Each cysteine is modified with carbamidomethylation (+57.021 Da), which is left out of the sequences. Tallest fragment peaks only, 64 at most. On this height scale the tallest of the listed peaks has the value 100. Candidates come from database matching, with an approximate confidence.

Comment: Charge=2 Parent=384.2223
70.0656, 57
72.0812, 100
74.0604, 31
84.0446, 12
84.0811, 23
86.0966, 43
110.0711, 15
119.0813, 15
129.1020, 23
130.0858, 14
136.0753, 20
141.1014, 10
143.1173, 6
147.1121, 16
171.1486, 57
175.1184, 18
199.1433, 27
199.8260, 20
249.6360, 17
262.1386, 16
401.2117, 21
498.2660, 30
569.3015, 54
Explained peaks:
147.11 → y1 +K
262.14 → y2 +D
569.30 → y5 +HLG
199.14 → b2 +VV
129.10 → y1-H2O
130.09 → y1-NH3
171.15 → a2
72.08 → immonium V
84.08 → immonium K-NH3
86.10 → immonium L/I
110.07 → immonium H
Call: VVHLGDK
Certainty: highly likely
Mods: none
Molecular formula: C34H58N10O10
Monoisotopic mass: 766.4337 Da
Mass error: -4.8 ppm
Bond coverage: 3 of 6
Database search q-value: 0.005
Protein match: 5'-3' exoribonuclease 1 (XRN1, A0AAA9SJZ2)
Position in protein: 759-765

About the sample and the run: Species: Bos taurus. Recorded for this sample: strain: TBL20 (BL20 infected with Theileria annulata Hissar); material: extracellular vesicles from culture supernatant; treatment: Theileria annulata infection; time: 12 hours conditioning; medium: RPMI with 20% EV-depleted fetal calf serum; extract: ultracentrifugation EV pellet, tryptic digest. Protease used: trypsin. Measurements were performed with Q Exactive as the instrument.